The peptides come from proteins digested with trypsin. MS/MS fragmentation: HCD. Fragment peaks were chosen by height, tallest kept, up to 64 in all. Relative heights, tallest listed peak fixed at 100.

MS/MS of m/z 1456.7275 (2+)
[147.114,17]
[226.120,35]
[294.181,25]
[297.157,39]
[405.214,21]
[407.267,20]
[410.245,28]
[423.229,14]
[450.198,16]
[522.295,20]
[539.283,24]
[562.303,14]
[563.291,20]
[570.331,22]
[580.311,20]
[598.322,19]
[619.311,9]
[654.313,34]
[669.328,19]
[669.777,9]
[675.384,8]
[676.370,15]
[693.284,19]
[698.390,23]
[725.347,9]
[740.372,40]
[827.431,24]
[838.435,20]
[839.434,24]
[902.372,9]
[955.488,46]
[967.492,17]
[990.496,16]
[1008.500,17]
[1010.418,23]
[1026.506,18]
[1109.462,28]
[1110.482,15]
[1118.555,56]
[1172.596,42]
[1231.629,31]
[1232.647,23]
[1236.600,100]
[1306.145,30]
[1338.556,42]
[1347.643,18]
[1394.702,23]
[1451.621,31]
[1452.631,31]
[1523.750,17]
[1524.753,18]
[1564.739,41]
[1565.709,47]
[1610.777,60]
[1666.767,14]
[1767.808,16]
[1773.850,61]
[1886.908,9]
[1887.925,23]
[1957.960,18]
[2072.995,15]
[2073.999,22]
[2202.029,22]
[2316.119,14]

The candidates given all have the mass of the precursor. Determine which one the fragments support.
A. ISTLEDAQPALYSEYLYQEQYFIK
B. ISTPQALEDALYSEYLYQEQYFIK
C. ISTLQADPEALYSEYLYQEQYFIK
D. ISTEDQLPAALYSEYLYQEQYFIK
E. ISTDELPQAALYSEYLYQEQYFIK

ISTPQALEDALYSEYLYQEQYFIK, choice B. Match counts for b and y ions: 16 for A, 19 for B, 16 for C, 16 for D and 16 for E.

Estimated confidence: 0.90
Ions assigned:
147.11 → y1
407.27 → y3
570.33 → y4
698.39 → y5
827.43 → y6
1118.56 → y8
1231.63 → y9
1394.70 → y10
1523.75 → y11
1610.78 → y12
1773.85 → y13
1886.91 → y14
2073.00 → y16
2202.03 → y17
1306.15 → y21^2+
598.32 → b6
955.49 → b9
1026.51 → b10
1957.96 → b17
1347.64 → y22-H2O^2+
580.31 → b6-H2O
1008.50 → b10-H2O
297.16 → PQA internal
405.21 → LYQ internal
410.25 → PQAL internal
539.28 → PQALE internal
654.31 → PQALED internal
1524.75 → y11 isotope
2074.00 → y16 isotope